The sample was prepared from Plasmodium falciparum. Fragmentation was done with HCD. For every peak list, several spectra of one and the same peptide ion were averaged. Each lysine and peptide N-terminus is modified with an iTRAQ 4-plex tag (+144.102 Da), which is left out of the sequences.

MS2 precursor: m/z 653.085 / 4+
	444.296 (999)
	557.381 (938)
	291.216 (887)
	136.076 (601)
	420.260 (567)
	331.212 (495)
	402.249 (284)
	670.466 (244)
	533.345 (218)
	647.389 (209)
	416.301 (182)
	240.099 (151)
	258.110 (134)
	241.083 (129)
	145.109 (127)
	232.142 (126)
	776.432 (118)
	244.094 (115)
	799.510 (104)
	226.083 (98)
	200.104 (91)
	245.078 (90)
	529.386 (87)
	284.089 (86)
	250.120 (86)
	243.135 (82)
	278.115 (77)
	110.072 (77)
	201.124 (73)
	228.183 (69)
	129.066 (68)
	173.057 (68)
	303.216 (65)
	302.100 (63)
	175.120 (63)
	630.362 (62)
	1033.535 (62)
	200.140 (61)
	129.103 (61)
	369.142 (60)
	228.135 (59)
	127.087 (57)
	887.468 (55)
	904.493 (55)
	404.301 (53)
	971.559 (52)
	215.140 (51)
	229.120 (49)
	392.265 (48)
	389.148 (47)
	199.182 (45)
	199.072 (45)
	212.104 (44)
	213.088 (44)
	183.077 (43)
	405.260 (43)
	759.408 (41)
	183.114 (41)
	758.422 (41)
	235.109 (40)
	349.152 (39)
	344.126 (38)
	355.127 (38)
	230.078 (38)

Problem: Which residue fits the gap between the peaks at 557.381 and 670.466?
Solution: For a gap of 113.085, the match is leucine or isoleucine (L/I), with residue mass 113.084.

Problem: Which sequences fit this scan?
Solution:
  SVILLEGDENYAQEQENLEK, secure, 99%

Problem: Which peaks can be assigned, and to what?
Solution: 136.076 [Y immonium] | 145.109 [cleaved tag] | 173.057 [internal GD] | 200.104 [internal AQ] | 200.140 [internal NL-CO] | 215.140 [internal LE-CO] | 226.083 [internal EN-H2O] | 228.135 [internal NL] | 232.142 [b1] | 235.109 [internal YA] | 240.099 [internal QE-H2O] | 243.135 [internal LE] | 244.094 [internal EN] | 245.078 [internal DE] | 250.120 [internal NY-CO] | 258.110 [internal QE] | 278.115 [internal NY] | 284.089 [internal EGD-H2O] | 291.216 [y1] | 302.100 [internal EGD] | 303.216 [a2] | 331.212 [b2] | 349.152 [internal NYA] | 402.249 [y2-H2O] | 416.301 [a3] | 420.260 [y2] | 444.296 [b3] | 529.386 [a4] | 533.345 [y3] | 557.381 [b4] | 630.362 [y4-NH3] | 647.389 [y4] | 670.466 [b5] | 758.422 [y5-H2O] | 759.408 [y5-NH3] | 776.432 [y5] | 799.510 [b6] | 887.468 [y6-NH3] | 904.493 [y6] | 971.559 [b8] | 1033.535 [y7]

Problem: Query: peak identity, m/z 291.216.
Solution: That's y1 at m/z 291.216, in other words the last residue (K), charge 1+.